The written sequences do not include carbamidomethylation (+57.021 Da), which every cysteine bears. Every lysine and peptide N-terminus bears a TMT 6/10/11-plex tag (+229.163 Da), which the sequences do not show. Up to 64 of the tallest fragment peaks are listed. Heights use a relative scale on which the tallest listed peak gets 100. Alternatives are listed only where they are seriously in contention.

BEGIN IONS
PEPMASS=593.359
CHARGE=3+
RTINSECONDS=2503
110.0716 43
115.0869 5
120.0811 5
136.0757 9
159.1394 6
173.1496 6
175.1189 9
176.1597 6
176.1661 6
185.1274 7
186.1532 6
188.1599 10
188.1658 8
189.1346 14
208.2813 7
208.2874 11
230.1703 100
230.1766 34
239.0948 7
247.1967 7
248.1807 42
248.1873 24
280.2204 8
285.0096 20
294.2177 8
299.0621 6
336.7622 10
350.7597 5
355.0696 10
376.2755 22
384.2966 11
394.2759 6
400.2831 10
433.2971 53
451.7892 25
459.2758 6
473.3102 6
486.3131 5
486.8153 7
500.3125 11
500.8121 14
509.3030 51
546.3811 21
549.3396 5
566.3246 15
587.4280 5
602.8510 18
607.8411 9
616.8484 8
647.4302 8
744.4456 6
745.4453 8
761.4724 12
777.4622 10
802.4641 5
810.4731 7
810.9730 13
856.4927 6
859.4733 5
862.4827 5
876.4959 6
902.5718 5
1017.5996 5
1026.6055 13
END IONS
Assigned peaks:
376.2755  y1
433.2971  y2
546.3811  y3
647.4302  y4
761.4724  y5
876.4959  y6
587.4280  b1
294.2177  b1 2+
350.7597  b2 2+
394.2759  b3 2+
902.5718  b4
451.7892  b4 2+
1017.5996  b5
509.3030  b5 2+
566.3246  b6 2+
616.8484  b7 2+
744.4456  y5-NH3
859.4733  y6-NH3
607.8411  b7-H2O 2+
230.1703  whole tag
Possible sequences: {"KLSDDNTIGK": "confident"}
PTMs: only the fixed ones
Theoretical neutral mass: 1777.0554 Da
Backbone bonds with an ion: 9 of 9
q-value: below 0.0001
Neutral mass: 1777.055 Da
Residues whose order the peaks leave open: none

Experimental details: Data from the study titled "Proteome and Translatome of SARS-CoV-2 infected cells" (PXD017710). In terms of species, the sample is from Homo sapiens. Conditions of this sample: run type: fraction series; material: cells; fraction: 6. Proteins were digested with trypsin. Note that the data were acquired on Q Exactive HF with HCD fragmentation.